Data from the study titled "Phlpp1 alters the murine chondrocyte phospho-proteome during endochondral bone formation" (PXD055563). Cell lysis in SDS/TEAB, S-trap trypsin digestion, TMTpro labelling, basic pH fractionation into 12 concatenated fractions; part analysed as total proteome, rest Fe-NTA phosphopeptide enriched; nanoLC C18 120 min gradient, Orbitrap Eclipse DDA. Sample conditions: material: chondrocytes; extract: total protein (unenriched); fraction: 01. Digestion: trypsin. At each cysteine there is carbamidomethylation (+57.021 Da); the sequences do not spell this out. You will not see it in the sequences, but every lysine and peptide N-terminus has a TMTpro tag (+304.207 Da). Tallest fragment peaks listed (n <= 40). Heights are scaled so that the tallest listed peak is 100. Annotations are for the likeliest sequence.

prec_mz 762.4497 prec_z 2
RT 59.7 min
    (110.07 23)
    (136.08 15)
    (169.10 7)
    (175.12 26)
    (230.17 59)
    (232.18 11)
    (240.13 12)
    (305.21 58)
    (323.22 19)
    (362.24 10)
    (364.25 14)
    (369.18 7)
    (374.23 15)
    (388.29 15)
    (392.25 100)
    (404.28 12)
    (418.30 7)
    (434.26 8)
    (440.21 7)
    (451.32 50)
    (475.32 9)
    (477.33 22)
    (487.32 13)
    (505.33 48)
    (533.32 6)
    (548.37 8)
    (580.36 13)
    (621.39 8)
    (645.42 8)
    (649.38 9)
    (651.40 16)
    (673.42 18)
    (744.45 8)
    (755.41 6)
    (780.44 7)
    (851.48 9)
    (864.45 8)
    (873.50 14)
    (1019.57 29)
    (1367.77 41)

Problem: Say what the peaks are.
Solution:
| m/z | ion |
|---|---|
| 451.32 | y1 |
| 580.36 | y2 |
| 651.40 | y3 |
| 780.44 | y4 |
| 851.48 | y5 |
| 1019.57 | y7 |
| 392.25 | b1 |
| 505.33 | b2 |
| 673.42 | b4 |
| 744.45 | b5 |
| 873.50 | b6 |
| 487.32 | b2-H2O |
| 364.25 | a1 |
| 477.33 | a2 |
| 645.42 | a4 |
| 169.10 | internal PA |
| 240.13 | internal PAA |
| 369.18 | internal PAAE |
| 440.21 | internal PAAEA |
| 305.21 | tag ion |

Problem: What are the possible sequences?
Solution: SLPAAEAEK (confidence 99%)

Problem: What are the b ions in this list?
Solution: b1, b2, b4, b5 and b6.

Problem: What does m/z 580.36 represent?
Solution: m/z 580.36 is y2: the last 2 residues (EK), charge 1+.

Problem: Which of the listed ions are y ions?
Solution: y1, y2, y3, y4, y5 and y7.